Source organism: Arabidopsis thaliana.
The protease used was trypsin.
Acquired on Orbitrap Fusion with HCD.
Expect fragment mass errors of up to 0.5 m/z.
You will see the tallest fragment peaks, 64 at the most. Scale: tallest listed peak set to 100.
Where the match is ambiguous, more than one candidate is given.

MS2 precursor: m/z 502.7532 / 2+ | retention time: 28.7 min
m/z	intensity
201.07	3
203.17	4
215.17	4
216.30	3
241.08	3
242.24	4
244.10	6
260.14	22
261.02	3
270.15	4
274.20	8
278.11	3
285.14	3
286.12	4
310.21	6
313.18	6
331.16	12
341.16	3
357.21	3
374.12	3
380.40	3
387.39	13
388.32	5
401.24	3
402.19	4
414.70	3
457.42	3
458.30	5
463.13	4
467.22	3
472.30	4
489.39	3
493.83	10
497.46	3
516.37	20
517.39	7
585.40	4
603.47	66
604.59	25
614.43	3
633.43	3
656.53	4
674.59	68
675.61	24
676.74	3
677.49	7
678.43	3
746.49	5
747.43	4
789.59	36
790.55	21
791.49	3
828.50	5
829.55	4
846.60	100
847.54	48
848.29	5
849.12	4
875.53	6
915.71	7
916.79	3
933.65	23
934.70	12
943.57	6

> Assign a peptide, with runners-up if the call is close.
{"ASGDASELVR": 0.99}

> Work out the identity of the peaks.
- 274.20: y2
- 313.18: b4-H2O
- 331.16: b4
- 387.39: y3
- 388.32: y3 M+1
- 402.19: b5
- 489.39: b6
- 493.83: prec-H2O++
- 516.37: y4
- 517.39: y4 M+1
- 585.40: y5-H2O
- 603.47: y5
- 604.59: y5 M+1
- 656.53: y6-H2O
- 674.59: y6
- 675.61: y6 M+1
- 789.59: y7
- 790.55: y7 M+1
- 828.50: y8-H2O
- 846.60: y8
- 847.54: y8 M+1
- 933.65: y9
- 934.70: y9 M+1

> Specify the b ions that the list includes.
b4, b5 and b6.

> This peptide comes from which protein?
FAD synthetase 1, chloroplastic (RIBF1, Q9FMW8), residues 197 to 206; the same sequence is also encoded elsewhere (other genes: 9).

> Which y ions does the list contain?
y2, y3, y4, y5, y6, y7, y8 and y9.